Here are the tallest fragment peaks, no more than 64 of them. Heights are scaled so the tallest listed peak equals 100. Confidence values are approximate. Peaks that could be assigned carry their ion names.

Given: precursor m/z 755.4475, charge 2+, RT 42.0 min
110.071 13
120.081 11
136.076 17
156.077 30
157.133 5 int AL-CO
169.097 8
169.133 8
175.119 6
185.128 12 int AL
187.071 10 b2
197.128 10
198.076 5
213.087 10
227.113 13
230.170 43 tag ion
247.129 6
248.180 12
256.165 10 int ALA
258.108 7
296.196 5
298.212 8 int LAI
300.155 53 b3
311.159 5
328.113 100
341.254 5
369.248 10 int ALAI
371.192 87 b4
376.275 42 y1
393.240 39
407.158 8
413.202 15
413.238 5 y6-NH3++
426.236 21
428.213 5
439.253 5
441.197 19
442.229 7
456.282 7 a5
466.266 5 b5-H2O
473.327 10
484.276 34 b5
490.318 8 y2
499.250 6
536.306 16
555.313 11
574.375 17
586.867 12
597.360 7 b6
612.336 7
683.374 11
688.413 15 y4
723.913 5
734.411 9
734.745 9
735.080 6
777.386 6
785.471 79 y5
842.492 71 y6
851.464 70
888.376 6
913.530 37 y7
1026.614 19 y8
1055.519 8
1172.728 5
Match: DALAILAGPPTNK(+229.16)
P(correct): 99%
Could also be: -
Modified residues: a TMT 6/10/11-plex tag on K13
Calculated monoisotopic mass: 1508.8765 Da
Matched intensity: 49%
Bond coverage: 10 of 12
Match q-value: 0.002
Order taken from the database: D1-A2, P10-T11

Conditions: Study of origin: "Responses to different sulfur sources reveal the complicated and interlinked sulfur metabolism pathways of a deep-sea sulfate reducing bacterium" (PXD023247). Species sampled: Oceanidesulfovibrio marinus. The sample: run type: fraction series; strain: CS1; material: cells. Proteins were proteolysed with trypsin. Instrument used: Q Exactive Plus. Fragmentation used: HCD.